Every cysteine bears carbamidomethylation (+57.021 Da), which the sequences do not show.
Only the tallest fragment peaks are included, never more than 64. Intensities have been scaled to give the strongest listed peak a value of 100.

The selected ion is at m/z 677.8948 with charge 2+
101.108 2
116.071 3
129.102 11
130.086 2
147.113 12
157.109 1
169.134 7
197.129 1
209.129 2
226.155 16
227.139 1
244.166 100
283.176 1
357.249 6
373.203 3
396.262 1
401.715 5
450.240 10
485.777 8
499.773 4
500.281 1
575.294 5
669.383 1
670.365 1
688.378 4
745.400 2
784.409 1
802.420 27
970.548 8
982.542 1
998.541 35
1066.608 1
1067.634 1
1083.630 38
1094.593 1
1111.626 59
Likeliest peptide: RFAAEIGGPVIPK [0.99]
Modifications: none; Formula: C63H103N17O16; Calculated monoisotopic mass: 1353.7769 Da; Precursor mass error: -1.3 ppm; Explained intensity: 95%; Order not shown by the fragments: R1-E5
Peak assignments: immonium K = 101.108, y1-H2O = 129.102, y1-NH3 = 130.086, y1 = 147.113, internal PV-CO = 169.134, internal PV = 197.129, y2-H2O = 226.155, y2-NH3 = 227.139, y2 = 244.166, y3 = 357.249, b7(2+) = 373.203, b8(2+) = 401.715, b9(2+) = 450.240, b10(2+) = 499.773, b5 = 575.294, precursor-NH3(2+) = 669.383, b6-H2O = 670.365, b6 = 688.378, b7 = 745.400, b8-H2O = 784.409, b8 = 802.420, a10 = 970.548, b10 = 998.541, a11 = 1083.630, b11-NH3 = 1094.593, b11 = 1111.626

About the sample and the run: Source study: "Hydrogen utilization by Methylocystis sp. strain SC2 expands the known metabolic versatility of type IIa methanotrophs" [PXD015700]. Source organism: Methylocystis hydrogenophila. Conditions of this sample: strain: SC2; material: cells. Proteolytic enzyme: trypsin. Spectra from Q Exactive.